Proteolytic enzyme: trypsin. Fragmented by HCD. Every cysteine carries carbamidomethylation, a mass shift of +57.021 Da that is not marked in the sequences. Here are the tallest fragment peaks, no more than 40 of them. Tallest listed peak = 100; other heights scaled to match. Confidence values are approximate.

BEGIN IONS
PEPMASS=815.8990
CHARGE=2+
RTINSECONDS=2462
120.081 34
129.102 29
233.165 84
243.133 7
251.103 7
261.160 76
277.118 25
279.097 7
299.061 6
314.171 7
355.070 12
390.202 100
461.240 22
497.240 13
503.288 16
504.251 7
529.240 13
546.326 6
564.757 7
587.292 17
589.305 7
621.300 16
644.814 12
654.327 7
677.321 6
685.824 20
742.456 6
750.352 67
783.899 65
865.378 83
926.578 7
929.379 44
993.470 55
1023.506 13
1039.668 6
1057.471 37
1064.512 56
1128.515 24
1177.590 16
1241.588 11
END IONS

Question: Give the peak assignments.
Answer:
| m/z | ion |
|---|---|
| 504.251 | y5 |
| 929.379 | y8 +DYM[+15.9949] |
| 1057.471 | y9 +K |
| 529.240 | y9 2+ |
| 1128.515 | y10 +A |
| 564.757 | y10 2+ |
| 685.824 | y12 2+ +EL |
| 261.160 | b2 +LF |
| 390.202 | b3 +E |
| 503.288 | b4 +L |
| 1241.588 | b10 |
| 621.300 | b10 2+ |
| 587.292 | y6-CH4SO |
| 865.378 | y8-CH4SO |
| 993.470 | y9-CH4SO |
| 497.240 | y9-CH4SO 2+ |
| 1064.512 | y10-CH4SO |
| 1177.590 | y11-CH4SO |
| 750.352 | y13-H2O 2+ |
| 233.165 | a2 |
| 783.899 | prec-CH4SO 2+ |
| 243.133 | EL internal |
| 251.103 | DY-CO internal |
| 277.118 | FE internal |
| 279.097 | DY internal |
| 314.171 | ELA internal |
| 461.240 | FELA internal |
| 120.081 | immonium F |

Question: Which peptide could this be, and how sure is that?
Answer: LFELAKDYM[+15.9949]NGTGR, probability 0.99

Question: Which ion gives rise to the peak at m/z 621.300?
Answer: m/z: 621.300 | Ion: b10 2+ | Description: the first 10 residues (LFELAKDYMN), charge 2+

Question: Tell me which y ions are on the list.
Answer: y5, y8, y9, y10 and y12.

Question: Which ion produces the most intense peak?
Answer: m/z 390.202 corresponds to b3, i.e. the first 3 residues (LFE), charge 1+.

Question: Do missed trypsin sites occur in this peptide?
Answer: The missed-cleavage count is 1, with no cut after K6.